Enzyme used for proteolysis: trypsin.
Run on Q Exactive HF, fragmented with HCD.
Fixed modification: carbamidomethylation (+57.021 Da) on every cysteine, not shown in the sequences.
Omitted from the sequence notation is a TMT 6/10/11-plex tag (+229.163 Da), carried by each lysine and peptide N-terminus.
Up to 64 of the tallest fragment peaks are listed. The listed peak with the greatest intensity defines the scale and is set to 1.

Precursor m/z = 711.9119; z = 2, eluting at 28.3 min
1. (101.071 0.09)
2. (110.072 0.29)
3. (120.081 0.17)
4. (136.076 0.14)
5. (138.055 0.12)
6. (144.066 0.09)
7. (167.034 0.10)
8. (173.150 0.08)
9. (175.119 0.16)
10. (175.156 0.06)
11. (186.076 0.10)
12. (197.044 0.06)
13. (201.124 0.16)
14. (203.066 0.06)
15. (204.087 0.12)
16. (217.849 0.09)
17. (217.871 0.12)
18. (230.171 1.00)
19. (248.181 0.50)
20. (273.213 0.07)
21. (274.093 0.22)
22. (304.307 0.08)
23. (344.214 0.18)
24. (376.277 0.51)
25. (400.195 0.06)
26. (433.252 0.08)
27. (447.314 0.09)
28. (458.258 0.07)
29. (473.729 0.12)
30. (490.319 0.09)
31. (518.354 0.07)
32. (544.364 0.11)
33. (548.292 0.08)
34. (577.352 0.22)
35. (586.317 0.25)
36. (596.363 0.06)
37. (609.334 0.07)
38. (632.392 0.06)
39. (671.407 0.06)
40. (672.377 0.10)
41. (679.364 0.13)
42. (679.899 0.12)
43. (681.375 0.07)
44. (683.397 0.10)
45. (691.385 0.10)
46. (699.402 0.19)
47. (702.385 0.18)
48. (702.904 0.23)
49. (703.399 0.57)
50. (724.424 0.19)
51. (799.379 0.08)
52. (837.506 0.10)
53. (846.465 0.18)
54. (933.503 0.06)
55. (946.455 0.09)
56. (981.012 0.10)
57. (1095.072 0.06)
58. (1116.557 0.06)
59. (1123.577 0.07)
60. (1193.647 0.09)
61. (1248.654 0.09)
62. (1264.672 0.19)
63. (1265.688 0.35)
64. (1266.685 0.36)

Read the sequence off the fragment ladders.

The precursor at m/z 711.9119, charge 2+, has a neutral mass of 1421.809 Da.

In the y series, reading runs from the C-terminus and begins at water plus a proton (19.018):
y1 376.277: +357.259 = K(+229.16)
y2 490.319: +114.042 = N
y3 577.352: +87.033 = S
y4 724.424: +147.072 = F
y5 837.506: +113.082 = L/I
MH+ - last y ion: 585.31 = an open gap

b ladder, read from the N-terminal end, beginning with a proton (1.007):
b1 344.214: +343.207 = N with the terminal +229.16
b2 458.258: +114.044 = N
b3 586.317: +128.059 = Q
b4 699.402: +113.085 = L/I
b5 846.465: +147.063 = F
b6 933.503: +87.038 = S
(MH+ - H2O) less the final b ion: 471.30 = perhaps K(+229.16) + N (order unknown)

Matched peptide: NNQIFSNK. Calculated mass: 1421.803 Da. The mass differences alone cannot distinguish L from I.

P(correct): 0.99
Marked peaks:
intact tag: 230.17
prec-NH3^2: 703.40
y1: 376.28
b3: 586.32
prec-H2O^2: 702.90
y3: 577.35
y4: 724.42
b4: 699.40
b1: 344.21
b5: 846.47
imm(F): 120.08
y5: 837.51
y2: 490.32
imm(Q): 101.07
b2: 458.26
a4: 671.41
b6: 933.50